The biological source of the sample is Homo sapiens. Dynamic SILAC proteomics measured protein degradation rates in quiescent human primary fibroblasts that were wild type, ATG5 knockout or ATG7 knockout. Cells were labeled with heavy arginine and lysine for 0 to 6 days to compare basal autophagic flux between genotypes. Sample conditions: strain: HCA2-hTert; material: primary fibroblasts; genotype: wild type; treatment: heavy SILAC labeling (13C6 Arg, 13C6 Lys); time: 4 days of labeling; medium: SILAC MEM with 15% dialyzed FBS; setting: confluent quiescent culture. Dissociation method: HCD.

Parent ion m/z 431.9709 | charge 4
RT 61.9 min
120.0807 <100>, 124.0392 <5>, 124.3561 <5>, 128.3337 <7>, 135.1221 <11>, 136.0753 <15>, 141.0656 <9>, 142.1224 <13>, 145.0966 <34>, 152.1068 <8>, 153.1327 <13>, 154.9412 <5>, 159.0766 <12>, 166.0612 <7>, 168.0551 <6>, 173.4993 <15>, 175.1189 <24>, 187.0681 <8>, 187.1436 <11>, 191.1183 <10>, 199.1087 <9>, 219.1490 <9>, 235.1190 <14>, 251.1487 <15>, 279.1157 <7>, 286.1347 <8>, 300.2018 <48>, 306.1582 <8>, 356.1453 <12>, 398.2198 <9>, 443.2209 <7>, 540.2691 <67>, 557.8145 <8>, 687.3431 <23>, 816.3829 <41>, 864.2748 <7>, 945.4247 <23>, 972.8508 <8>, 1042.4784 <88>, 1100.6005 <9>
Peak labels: {"175.1189": "y1", "306.1582": "y2", "443.2209": "y3", "540.2691": "y4", "687.3431": "y5", "816.3829": "y6", "945.4247": "y7", "1042.4784": "y8", "187.1436": "a2", "235.1190": "internal HP", "251.1487": "internal LH", "356.1453": "internal PEE", "398.2198": "internal FLH", "120.0807": "Imm-F"}
What it could be:
* LTAFLHPEEFPHMR | 99%
Modified residues: none
Theoretical neutral mass: 1723.8504 Da
Error: +2.3 ppm
Explained intensity: 60%
Precursor neutral mass: 1723.854 Da